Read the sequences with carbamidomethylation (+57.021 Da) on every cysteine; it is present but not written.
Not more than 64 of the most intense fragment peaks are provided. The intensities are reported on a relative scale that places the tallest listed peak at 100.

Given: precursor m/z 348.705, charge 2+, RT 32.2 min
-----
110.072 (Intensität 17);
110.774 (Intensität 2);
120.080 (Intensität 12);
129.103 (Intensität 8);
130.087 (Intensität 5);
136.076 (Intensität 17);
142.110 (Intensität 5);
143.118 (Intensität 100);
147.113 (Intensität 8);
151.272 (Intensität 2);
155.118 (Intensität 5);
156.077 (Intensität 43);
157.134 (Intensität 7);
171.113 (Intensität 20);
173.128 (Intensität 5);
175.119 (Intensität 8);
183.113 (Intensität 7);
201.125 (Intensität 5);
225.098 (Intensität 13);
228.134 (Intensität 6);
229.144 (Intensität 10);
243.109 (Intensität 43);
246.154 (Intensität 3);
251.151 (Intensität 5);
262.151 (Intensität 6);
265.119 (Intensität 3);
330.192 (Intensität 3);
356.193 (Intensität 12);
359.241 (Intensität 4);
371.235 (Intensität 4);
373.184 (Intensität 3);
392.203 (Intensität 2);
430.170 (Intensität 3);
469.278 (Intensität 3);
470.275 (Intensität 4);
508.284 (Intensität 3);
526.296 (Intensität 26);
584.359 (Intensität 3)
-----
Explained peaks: 156.08 (y1), 243.11 (y2), 356.19 (y3), 469.28 (y4), 526.30 (y5), 171.11 (b2), 228.13 (b3), 225.10 (y2-H2O), 508.28 (y5-H2O), 143.12 (a2), 173.13 (internal-IS-CO), 183.11 (internal-IS-H2O), 201.13 (internal-IS), 110.07 (H immonium)
What it could be:
#1 AVGLISH (0.98)
Modified residues: none | Formula: C31H53N9O9 | Matched intensity: 69% | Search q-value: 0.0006 | Protein: Methylglutaconyl-CoA hydratase, mitochondrial (AUH, Q13825) | Location: 250-256 | Protein's organism: Homo sapiens | Observed mass: 695.395 Da | Specificity: one end was not made by the enzyme | Order not fixed by the main ion series: A1-V2

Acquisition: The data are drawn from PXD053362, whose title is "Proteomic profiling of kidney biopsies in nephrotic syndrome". This one is from Homo sapiens. The sample: material: laser-microdissected kidney biopsy tissue (FFPE); clinical group: idiopathic nephrotic syndrome. enzyme=trypsin. Spectra were acquired by HCD fragmentation; the instrument was Orbitrap Exploris 480.